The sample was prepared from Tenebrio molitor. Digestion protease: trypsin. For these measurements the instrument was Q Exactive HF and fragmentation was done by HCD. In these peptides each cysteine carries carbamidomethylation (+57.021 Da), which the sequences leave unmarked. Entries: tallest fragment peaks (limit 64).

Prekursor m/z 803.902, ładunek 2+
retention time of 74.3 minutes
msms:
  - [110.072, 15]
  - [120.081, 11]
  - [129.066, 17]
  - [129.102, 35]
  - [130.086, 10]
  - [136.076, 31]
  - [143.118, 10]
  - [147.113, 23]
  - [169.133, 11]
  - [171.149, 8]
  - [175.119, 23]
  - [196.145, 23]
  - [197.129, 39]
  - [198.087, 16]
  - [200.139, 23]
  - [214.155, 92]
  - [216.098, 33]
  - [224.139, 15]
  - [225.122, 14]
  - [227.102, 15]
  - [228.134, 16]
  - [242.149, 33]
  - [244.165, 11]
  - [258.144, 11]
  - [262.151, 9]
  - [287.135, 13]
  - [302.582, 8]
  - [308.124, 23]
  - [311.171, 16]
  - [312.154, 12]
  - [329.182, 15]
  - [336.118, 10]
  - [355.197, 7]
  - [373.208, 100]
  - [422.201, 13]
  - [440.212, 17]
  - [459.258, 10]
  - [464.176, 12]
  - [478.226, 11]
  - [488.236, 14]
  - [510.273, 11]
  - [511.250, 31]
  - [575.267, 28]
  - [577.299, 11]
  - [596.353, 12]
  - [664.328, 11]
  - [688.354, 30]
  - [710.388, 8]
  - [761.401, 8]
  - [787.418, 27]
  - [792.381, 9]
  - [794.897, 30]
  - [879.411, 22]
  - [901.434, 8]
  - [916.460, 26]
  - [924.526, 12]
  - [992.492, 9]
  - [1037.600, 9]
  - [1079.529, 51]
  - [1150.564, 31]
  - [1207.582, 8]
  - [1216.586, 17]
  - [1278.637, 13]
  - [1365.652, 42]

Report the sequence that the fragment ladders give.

The precursor at m/z 803.902 with charge 2+ has a neutral mass of 1605.789 Da.

y series (read from the C-terminus; start 19.018, water plus a proton):
y1 147.113: +128.095 = K
y3 373.208: +226.095 = maybe E + P; order not shown
y4 488.236: +115.028 = D
y5 575.267: +87.031 = S
y6 688.354: +113.087 = L/I
y7 787.418: +99.064 = V
y8 916.460: +129.042 = E
y9 1079.529: +163.069 = Y
y10 1150.564: +71.035 = A
y12 1365.652: +215.088 = maybe N + T, or Q + S; order not shown
From the final y ion to the whole peptide (MH+): 241.14 = maybe L/I + Q; order not shown

b ions in order from the N-terminus, measured from a proton (1.007):
b2 242.149: +241.142 = maybe L/I + Q; order not shown
b3 329.182: +87.033 = S

Across the two ladders, b 329.182 to the complement of y 1150.564: 128.06 = Q

So far the sequence reads {241.142}SQAYEVLSD{226.095}K, with masses in place of the unread parts. L stands for leucine or isoleucine, which have the same mass.

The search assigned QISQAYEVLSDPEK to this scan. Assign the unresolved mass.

QI weighs 241.143, for the gap of 241.142.
PE weighs 226.095, for the gap of 226.095.
Total: 1605.789 Da calculated, 1605.789 Da from the precursor.

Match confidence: very high, 99%
Interpreted peaks:
129.102 → y1-H2O
130.086 → y1-NH3
136.076 → Y immonium
147.113 → y1
198.087 → int SQ-H2O
214.155 → a2
216.098 → int SQ
224.139 → b2-H2O
225.122 → b2-NH3
227.102 → int PE
242.149 → b2
258.144 → y2-H2O
287.135 → int SQA
311.171 → b3-H2O
312.154 → b3-NH3
329.182 → b3
355.197 → y3-H2O
373.208 → y3
440.212 → b4-NH3
488.236 → y4
511.250 → b5-NH3
575.267 → y5
688.354 → y6
787.418 → y7
794.897 → prec-H2O++
901.434 → b8-H2O
916.460 → y8
1079.529 → y9
1150.564 → y10
1216.586 → b11-H2O
1365.652 → y12